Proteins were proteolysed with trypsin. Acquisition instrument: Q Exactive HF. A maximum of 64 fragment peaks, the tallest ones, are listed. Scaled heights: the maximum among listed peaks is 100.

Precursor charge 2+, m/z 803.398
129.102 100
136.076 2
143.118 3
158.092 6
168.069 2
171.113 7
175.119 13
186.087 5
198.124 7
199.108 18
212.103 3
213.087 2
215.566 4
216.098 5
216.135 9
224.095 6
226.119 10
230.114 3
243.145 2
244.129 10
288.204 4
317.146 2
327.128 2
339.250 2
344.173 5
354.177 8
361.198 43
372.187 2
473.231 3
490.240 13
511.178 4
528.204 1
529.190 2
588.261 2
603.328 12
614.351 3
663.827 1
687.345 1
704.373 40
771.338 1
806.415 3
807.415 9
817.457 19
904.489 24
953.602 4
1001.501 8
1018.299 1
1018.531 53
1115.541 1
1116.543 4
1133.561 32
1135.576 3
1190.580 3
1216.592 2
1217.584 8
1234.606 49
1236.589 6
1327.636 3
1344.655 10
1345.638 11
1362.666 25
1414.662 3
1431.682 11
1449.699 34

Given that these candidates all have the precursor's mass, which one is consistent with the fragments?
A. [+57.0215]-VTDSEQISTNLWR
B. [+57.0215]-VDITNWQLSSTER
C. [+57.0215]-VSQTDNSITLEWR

C. Looking at matched b and y ions, we get 4 for A, 3 for B and 18 for C.

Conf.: 85%
Fragment ions:
129.102	a1
158.092	y1-NH3
175.119	y1
212.103	int QT-H2O
216.098	int SQ
216.135	a2
226.119	b2-H2O
230.114	int QT
244.129	b2
317.146	int SQT
344.173	y2-NH3
354.177	b3-H2O
361.198	y2
372.187	b3
473.231	b4
490.240	y3
588.261	b5
603.328	y4
687.345	y5-NH3
704.373	y5
817.457	y6
904.489	y7
1001.501	y8-NH3
1018.531	y8
1115.541	y9-H2O
1116.543	b10
1133.561	y9
1216.592	y10-H2O
1217.584	y10-NH3
1234.606	y10
1344.655	y11-H2O
1345.638	y11-NH3
1362.666	y11
1414.662	b12-NH3
1431.682	b12
1449.699	y12